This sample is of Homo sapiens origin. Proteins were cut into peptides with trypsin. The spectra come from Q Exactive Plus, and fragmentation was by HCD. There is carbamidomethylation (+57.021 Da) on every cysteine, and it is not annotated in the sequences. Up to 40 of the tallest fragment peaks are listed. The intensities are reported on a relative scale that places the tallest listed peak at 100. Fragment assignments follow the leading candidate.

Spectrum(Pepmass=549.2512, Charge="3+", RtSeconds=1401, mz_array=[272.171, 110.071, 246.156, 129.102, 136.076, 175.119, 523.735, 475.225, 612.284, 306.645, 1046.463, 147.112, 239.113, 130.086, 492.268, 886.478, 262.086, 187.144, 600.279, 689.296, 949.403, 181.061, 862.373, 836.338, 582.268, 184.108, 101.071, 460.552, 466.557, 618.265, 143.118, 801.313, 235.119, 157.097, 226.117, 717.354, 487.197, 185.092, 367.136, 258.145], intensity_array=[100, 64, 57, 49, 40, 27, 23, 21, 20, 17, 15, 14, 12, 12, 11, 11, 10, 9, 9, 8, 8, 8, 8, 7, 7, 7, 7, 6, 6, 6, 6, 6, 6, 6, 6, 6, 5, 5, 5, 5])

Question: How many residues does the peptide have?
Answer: Residue count: 14.

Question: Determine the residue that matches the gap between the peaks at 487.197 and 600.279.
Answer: Gap of 113.082 observed, consistent with residue mass 113.084 for leucine or isoleucine (L/I).

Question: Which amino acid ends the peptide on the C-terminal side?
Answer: The residue is arginine (R).

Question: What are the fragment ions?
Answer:
H immonium: 110.071
Y immonium: 136.076
y1: 175.119
b2-64: 185.092
int. TH: 239.113
y2: 246.156
y5^2: 306.645
int. HND: 367.136
y12^3: 466.557
y4: 475.225
b4: 487.197
y9^2: 523.735
b5-18: 582.268
b5: 600.279
y5: 612.284
y7: 862.373
y8: 949.403
y9: 1046.463

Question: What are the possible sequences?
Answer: M[+15.9949]THTLPSSYHNDAR (confidence 99%)